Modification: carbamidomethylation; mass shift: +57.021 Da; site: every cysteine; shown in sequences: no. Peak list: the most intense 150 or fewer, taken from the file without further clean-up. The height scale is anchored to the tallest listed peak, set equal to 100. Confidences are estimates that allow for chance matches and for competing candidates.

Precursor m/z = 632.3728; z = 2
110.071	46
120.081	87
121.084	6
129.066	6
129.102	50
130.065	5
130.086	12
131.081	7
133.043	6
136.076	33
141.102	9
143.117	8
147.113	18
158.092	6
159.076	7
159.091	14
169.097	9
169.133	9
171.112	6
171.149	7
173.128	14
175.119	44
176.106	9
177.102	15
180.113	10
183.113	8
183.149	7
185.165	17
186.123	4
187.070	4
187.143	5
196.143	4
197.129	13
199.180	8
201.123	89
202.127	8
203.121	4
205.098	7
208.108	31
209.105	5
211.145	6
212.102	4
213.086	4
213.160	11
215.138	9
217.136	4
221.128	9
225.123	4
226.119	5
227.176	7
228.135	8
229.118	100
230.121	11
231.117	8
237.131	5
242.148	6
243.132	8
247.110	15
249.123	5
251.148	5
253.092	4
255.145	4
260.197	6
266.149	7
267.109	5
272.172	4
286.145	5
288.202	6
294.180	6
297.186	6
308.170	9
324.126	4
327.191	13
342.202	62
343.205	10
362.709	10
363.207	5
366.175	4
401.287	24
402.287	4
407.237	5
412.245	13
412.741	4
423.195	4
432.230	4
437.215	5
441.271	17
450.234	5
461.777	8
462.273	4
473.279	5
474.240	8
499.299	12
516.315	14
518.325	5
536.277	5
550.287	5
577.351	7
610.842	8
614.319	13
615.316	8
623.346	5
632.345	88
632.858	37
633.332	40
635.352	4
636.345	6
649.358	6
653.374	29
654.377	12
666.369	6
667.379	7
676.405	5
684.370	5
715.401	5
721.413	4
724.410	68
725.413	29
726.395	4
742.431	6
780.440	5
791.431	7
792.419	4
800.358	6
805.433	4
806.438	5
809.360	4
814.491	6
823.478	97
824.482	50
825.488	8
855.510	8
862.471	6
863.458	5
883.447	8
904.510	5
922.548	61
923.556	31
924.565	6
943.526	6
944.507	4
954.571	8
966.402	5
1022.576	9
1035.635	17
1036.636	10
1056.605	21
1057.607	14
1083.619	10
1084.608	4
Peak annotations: y1 +R (175.119), y2 +I (288.202), y3 +L (401.287), y4 +D (516.315), y5 +H (653.374), y5²⁺ (327.191), y6 +A (724.410), y6²⁺ (362.709), y7 +V (823.478), y7²⁺ (412.245), y8 +V (922.548), y8²⁺ (461.777), y9 +L (1035.635), y9²⁺ (518.325), b2 +DL (229.118), b3 +L (342.202), b4 +V (441.271), b8 (863.458), b8²⁺ (432.230), y1-NH3 (158.092), y5-NH3 (636.345), a2 (201.123), VA-CO internal (143.117), VA internal (171.112), LV-CO internal (185.165), LL-CO internal (199.180), AH internal (209.105), LV internal (213.160), LL internal (227.176), HD internal (253.092), VAH internal (308.170), HDL internal (366.175), VVAH internal (407.237), VAHD internal (423.195), AHDL internal (437.215), imm H (110.071), a2 iso1 (202.127), b2 iso1 (230.121), b3 iso1 (343.205), y6²⁺ iso1 (363.207), y3 iso1 (402.287), y5 iso1 (654.377), y6 iso1 (725.413), y7 iso1 (824.482), y7 iso2 (825.488), y8 iso1 (923.556), y8 iso2 (924.565), y9 iso1 (1036.636)
Match: DLLVVAHDLIR [99%]
Precursor error: -2.9 ppm; Intensity explained: 50%; Bond coverage: 9 of 10; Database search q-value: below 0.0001; Protein: Protein FAM118A (Fam118a, Q91YN1); Position in protein: 86-96; Protein's organism: Mus musculus; Measured neutral mass: 1262.731 Da

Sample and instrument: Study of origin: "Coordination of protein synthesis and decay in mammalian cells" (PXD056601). Biological source: Mus musculus. Proteolysis was carried out with trypsin. Setup: Orbitrap Exploris 480, HCD.